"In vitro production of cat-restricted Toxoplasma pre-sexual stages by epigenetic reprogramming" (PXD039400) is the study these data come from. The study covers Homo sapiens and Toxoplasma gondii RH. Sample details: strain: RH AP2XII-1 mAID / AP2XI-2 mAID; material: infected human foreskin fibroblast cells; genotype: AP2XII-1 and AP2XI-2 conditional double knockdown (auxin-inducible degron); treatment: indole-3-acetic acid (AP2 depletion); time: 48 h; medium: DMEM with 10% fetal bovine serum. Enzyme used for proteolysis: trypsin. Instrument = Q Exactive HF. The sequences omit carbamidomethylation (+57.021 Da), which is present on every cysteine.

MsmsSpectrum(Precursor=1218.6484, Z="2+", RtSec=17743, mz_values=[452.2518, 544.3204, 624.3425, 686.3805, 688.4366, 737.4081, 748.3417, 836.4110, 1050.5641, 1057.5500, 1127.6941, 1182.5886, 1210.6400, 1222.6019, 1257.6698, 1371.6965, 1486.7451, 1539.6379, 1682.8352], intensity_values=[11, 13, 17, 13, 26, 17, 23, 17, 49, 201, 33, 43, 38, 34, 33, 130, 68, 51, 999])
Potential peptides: {"QLNLATLPVTYGDTLYEQLQR": 0.90}
Modified residues: none; Formula: C109H174N28O35; Error: +5.2 ppm; Share of listed intensity explained: 67%; Stretches of unproven order: Q1-L7, P8-V9, T10-Y11, G12-D13, T14-L15, Y16-E17, Q18-R21
Identified fragments: [(452.2518, "b4-NH3"), (544.3204, "y4"), (624.3425, "b6-NH3"), (737.4081, "b7-NH3"), (836.4110, "y6"), (1050.5641, "y8"), (1222.6019, "y10"), (1486.7451, "y12"), (1682.8352, "y14")]